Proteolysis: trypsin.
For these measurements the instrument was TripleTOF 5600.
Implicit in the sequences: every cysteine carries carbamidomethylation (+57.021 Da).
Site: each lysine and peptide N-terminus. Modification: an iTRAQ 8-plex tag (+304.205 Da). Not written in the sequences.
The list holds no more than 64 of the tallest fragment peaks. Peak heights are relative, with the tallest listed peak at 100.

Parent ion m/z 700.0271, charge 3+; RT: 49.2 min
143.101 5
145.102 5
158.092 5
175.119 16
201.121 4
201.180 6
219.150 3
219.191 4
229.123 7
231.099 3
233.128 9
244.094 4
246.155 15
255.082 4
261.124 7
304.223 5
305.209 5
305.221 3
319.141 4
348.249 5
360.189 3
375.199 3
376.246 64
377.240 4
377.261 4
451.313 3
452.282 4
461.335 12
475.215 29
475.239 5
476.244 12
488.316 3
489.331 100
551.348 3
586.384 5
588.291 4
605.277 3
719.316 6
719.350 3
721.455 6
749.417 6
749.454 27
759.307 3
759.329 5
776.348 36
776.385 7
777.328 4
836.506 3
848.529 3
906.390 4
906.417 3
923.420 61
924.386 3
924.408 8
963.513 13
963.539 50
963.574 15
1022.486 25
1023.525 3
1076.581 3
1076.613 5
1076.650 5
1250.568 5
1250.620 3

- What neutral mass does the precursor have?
  First m/z − 1.00728, then × 3: 2097.059 Da.

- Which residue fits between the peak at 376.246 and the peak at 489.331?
  A residue mass of 113.084, that of leucine or isoleucine (L/I), matches the observed gap of 113.085.

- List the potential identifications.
  ALPYVDIVFGNETEAR
Confidence in the match: 0.99
Next best: none in contention

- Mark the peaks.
  489.331	b2+
376.246	b1+
923.420	y8+
963.539	b6+
776.348	y7+
475.215	internal PYVD
749.454	b4+
1022.486	y9+
175.119	y1+
246.155	y2+
461.335	a2+
476.244	y4+
233.128	internal PY-CO
261.124	internal PY
721.455	a4+
158.092	y1-NH3+
586.384	b3+
759.329	y7-NH3+
305.209	whole tag
348.249	a1+
1076.613	b7+
906.390	y8-NH3+
244.094	internal NE
319.141	internal FGN
231.099	internal ET
848.529	b5+
375.199	y3+
360.189	internal PYV

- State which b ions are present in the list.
  b1, b2, b3, b4, b5, b6 and b7.

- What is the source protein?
  Adenosine kinase (Ahy_A02g005504, A0A445E7D6), residues 212 to 227.

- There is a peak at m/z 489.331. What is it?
  The signal at m/z 489.331 is annotated b2+: the first 2 residues (AL), charge 1+.

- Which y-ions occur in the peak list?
  y1, y2, y3, y4, y7, y8 and y9.